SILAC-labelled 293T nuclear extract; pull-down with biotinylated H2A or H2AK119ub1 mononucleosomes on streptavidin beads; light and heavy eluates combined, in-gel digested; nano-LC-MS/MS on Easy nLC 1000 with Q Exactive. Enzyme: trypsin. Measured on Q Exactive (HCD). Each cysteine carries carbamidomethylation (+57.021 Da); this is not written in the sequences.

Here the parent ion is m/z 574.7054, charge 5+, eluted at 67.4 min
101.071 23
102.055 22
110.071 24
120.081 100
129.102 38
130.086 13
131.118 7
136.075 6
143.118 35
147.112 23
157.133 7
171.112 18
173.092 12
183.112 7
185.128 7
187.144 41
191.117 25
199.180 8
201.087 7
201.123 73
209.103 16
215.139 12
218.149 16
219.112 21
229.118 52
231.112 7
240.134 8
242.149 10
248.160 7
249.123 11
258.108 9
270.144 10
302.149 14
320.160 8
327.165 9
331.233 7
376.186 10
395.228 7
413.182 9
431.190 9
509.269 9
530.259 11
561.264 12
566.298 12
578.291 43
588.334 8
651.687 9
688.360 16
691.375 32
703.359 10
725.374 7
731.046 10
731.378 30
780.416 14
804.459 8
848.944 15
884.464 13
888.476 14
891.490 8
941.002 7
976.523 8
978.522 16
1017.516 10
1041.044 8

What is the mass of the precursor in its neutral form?
Taking the proton mass 1.00728 off the m/z and then multiplying by 5 gives 2868.491 Da.

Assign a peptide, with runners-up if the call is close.
VEFATLQEALAHALTEKEGKDQELAK (0.99)

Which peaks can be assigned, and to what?
147.112 [y1] | 218.149 [y2] | 331.233 [y3] | 588.334 [y5] | 703.359 [y6] | 888.476 [y8] | 1017.516 [y9] | 688.360 [y12^2+] | 780.416 [y14^2+] | 848.944 [y15^2+] | 566.298 [y15^3+] | 884.464 [y16^2+] | 941.002 [y17^2+] | 976.523 [y18^2+] | 1041.044 [y19^2+] | 229.118 [b2] | 376.186 [b3] | 129.102 [y1-18] | 130.086 [y1-17] | 530.259 [b5-18] | 201.123 [a2] | 157.133 [int AL-28] | 173.092 [int AT] | 185.128 [int AL] | 187.144 [int TL-28] | 191.117 [int FA-28] | 201.087 [int EA] | 209.103 [int AH] | 215.139 [int TL] | 219.112 [int FA] | 242.149 [int LQ] | 258.108 [int QE] | 302.149 [int FAT-18] | 320.160 [int FAT] | 101.071 [Imm-Q] | 102.055 [Imm-E] | 110.071 [Imm-H] | 120.081 [Imm-F]

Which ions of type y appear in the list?
y1, y2, y3, y5, y6, y8, y9, y12, y14, y15, y16, y17, y18 and y19.

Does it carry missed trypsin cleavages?
2, namely after K17 and K20.

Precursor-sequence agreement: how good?
From the calculated m/z, 574.7047, an error of +1.3 ppm follows.